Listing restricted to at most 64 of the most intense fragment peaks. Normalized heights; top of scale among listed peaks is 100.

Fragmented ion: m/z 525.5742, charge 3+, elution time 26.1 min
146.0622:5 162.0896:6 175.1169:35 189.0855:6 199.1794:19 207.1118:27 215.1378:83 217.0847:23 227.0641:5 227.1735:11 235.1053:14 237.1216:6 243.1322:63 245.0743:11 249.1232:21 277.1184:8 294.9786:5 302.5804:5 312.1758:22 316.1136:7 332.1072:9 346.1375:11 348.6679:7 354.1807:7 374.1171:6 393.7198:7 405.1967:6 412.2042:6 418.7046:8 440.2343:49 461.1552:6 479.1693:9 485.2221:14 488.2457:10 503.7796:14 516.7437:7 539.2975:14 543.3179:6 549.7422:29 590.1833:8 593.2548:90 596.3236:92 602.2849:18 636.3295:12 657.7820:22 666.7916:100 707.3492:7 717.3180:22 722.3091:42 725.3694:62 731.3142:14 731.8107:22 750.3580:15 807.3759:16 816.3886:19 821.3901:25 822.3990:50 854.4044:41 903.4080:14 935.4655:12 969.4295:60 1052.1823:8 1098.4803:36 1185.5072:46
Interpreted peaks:
y(1) +R: 175.1169
y(2) +H: 312.1758
y(3) +Q: 440.2343
y(4) +V: 539.2975
y(5) +G: 596.3236
y(6) +E: 725.3694
y(7) +E: 854.4044
y(8) +D: 969.4295
y(8)^2+: 485.2221
y(9) +E: 1098.4803
y(9)^2+: 549.7422
y(10) +S: 1185.5072
y(10)^2+: 593.2548
y(11)^2+ +F: 666.7916
y(12)^2+ +E: 731.3142
b(2) +IE: 243.1322
y(6)-18: 707.3492
y(6)-18^2+: 354.1807
y(7)-18^2+: 418.7046
y(11)-18^2+: 657.7820
y(12)-18^2+: 722.3091
a(2): 215.1378
internal FS-28: 207.1118
internal ED-18: 227.0641
internal FS: 235.1053
internal ED: 245.0743
internal EF-28: 249.1232
internal EF: 277.1184
internal EEG: 316.1136
internal SED: 332.1072
internal EDE: 374.1171
y(12)^2+ isotope: 731.8107
Peptide: IEFSEDEEGVQHR - confident
Mods: none; Chemical formula: C66H99N19O26; Mass error: -0.1 ppm; Bond coverage: 12 of 12; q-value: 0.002; Cleavage: one end was not made by the enzyme

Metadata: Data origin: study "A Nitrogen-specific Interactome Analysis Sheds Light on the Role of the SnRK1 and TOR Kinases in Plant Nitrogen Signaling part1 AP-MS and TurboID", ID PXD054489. The sample material stems from Arabidopsis thaliana. Sample details: strain: PSB-D cell culture; material: cell suspension culture cells. Enzyme: trypsin. The instrument in this experiment was Q Exactive.